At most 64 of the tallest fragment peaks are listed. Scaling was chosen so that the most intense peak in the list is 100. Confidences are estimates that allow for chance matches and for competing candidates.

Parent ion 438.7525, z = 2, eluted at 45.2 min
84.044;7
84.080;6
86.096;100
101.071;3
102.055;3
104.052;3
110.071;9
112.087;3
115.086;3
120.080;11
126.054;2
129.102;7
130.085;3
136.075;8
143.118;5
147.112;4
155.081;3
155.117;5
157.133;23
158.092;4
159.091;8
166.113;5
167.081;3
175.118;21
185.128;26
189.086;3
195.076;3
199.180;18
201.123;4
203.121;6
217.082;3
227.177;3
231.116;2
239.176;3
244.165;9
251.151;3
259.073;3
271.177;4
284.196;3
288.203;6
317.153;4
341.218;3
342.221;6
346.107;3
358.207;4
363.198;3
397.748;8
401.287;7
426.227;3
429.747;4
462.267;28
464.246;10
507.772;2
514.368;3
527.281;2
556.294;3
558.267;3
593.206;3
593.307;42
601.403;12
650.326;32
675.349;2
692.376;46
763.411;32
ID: LAVMSSLR
Estimated confidence: 99%
Modified residues: none; Elemental formula: C37H69N11O11S; Precursor mass error: +0.7 ppm; Share of listed intensity explained: 59%; Cleavages seen: 6 of 7; Protein's organism: Toxoplasma gondii; Precursor neutral mass: 875.490 Da; Order not fixed by the main ion series: none
Explained peaks: 175.118 = y1; 288.203 = y2; 462.267 = y4; 593.307 = y5; 692.376 = y6; 763.411 = y7; 185.128 = b2; 284.196 = b3; 158.092 = y1-NH3; 271.177 = y2-NH3; 358.207 = y3-NH3; 675.349 = y6-NH3; 157.133 = a2; 429.747 = parent-H2O++; 201.123 = internal SL; 203.121 = internal VM-CO; 231.116 = internal VM; 86.096 = imm L/I; 104.052 = imm M; 112.087 = imm R-NH3

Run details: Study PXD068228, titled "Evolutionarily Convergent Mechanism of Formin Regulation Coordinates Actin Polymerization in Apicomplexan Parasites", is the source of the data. The sample material stems from Toxoplasma gondii ME49. Peptides were produced with trypsin as the protease. Tandem mass spectra were obtained on Orbitrap Eclipse.